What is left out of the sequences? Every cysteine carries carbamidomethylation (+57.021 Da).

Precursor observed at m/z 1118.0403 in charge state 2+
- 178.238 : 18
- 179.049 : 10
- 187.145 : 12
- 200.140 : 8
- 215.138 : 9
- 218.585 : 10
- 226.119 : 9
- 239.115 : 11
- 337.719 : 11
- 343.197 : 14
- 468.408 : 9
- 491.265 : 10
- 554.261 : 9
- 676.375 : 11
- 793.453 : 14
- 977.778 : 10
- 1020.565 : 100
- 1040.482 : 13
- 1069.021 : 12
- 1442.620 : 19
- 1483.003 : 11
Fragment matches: 491.265 [y4] | 1040.482 [y9] | 1442.620 [y13] | 215.138 [b2] | 343.197 [b3] | 793.453 [b7] | 200.140 [y2-H2O] | 676.375 [b6-H2O] | 187.145 [a2]
Hits:
- TLQITHVSEADSGNYQCIAK, probability 0.90
Modifications: only the fixed ones
Molecular formula: C94H151N27O34S
Calculated monoisotopic mass: 2234.0637 Da
Intensity explained: 33%
Cleavages seen: 5 of 19
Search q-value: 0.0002
From protein: Neuronal cell adhesion molecule (Nrcam, Q810U4)
Residues: 318-337
Organism: Mus musculus
Precursor neutral mass: 2234.066 Da

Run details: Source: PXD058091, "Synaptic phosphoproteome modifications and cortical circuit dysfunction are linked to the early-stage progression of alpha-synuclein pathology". Species sampled: Mus musculus. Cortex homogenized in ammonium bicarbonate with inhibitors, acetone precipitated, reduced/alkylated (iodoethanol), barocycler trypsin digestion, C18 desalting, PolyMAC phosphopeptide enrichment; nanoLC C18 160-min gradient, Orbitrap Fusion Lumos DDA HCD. The peptides result from digestion with trypsin. Which instrument and fragmentation? Orbitrap Fusion Lumos and HCD.